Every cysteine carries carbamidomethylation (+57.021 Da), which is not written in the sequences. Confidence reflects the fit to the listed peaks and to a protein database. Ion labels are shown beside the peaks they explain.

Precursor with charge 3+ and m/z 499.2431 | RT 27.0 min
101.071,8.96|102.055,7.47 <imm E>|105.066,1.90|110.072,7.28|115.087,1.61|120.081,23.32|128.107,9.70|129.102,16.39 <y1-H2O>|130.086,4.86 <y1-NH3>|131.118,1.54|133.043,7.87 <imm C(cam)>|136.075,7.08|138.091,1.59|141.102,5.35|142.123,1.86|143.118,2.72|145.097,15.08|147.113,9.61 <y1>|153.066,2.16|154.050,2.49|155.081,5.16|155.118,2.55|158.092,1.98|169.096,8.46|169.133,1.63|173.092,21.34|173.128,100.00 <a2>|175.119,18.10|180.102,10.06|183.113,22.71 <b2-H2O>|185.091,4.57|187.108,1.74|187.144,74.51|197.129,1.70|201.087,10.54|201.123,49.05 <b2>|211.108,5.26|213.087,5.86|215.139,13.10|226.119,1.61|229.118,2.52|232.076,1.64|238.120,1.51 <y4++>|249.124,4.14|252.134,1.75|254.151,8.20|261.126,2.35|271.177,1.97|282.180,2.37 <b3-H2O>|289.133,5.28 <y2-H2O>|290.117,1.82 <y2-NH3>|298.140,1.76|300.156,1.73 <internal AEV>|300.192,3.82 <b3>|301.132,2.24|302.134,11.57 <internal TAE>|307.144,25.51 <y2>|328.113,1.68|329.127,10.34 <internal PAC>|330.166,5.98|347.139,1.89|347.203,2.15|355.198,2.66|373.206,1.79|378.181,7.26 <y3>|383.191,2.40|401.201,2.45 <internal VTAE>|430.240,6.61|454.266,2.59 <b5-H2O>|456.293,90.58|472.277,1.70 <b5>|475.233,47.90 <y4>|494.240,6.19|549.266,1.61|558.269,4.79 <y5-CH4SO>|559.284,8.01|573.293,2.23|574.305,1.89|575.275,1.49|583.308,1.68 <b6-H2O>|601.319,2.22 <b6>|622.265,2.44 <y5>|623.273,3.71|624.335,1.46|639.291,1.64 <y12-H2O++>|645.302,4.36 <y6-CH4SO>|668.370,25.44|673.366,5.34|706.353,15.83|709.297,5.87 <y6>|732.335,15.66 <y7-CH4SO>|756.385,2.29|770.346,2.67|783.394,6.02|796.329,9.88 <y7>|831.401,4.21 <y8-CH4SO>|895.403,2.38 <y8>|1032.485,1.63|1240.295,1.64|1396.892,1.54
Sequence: SIVTAEVSSM[Oxidation]PACK
Posterior probability: 99%
Mods: oxidation on M10
Chemical formula: C61H106N16O23S2
Error: +1.1 ppm
Matched intensity: 44%
Cleavages seen: 11 of 13
Order not fixed by the main ion series: S1-I2, T4-A5

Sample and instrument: The sample material stems from Homo sapiens. Conditions of this sample: strain: HUVEC (primary human umbilical vein endothelial cells); material: endothelial cells; extract: cytoplasmic protein fraction; treatment: untreated control; method: Q Exactive, data-dependent acquisition, label-free. Digested with trypsin. Frag. method: HCD.